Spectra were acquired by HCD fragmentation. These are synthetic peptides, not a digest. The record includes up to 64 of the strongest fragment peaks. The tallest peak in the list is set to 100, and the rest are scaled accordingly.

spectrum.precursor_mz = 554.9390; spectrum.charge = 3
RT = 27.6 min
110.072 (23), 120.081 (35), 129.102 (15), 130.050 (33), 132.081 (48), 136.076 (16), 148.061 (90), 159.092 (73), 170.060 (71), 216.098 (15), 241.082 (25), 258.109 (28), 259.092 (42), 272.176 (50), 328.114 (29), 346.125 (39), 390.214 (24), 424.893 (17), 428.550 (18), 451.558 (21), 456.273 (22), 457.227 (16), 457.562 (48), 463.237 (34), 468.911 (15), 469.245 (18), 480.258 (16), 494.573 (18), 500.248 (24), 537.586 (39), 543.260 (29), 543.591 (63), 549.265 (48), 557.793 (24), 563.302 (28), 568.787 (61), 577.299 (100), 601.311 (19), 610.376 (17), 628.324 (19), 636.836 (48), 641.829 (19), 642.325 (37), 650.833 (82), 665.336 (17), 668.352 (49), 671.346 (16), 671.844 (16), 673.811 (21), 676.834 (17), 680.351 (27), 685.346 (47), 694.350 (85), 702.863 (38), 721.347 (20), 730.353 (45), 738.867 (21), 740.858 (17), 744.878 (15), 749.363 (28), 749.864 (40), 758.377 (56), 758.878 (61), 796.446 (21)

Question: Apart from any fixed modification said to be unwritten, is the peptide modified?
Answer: Negative.

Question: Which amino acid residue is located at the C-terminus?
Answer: The residue is glutamate (E).

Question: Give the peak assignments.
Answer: {"148.061": "y1+", "738.867": "y12++", "456.273": "b3+", "668.352": "b5+", "796.446": "b6+", "480.258": "b7++", "577.299": "b9++", "650.833": "b10++", "694.350": "b11++", "758.377": "b12++", "130.050": "y1-H2O+", "258.109": "y2-H2O+", "259.092": "y2-NH3+", "346.125": "y3-NH3+", "673.811": "y11-NH3++", "730.353": "y12-NH3++", "390.214": "b6-NH3++", "568.787": "b9-NH3++", "641.829": "b10-H2O++", "642.325": "b10-NH3++", "685.346": "b11-H2O++", "749.864": "b12-NH3++", "272.176": "a2+", "549.265": "p-NH3+++", "216.098": "int. SQ", "110.072": "Imm-H", "120.081": "Imm-F", "136.076": "Imm-Y", "159.092": "Imm-W", "758.878": "b12++ isotope"}

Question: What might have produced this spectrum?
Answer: WIRPDKYGHFSQE, probability 0.99

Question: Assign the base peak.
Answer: What appears at m/z 577.299 is b9++, namely the first 9 residues (WIRPDKYGH), charge 2+.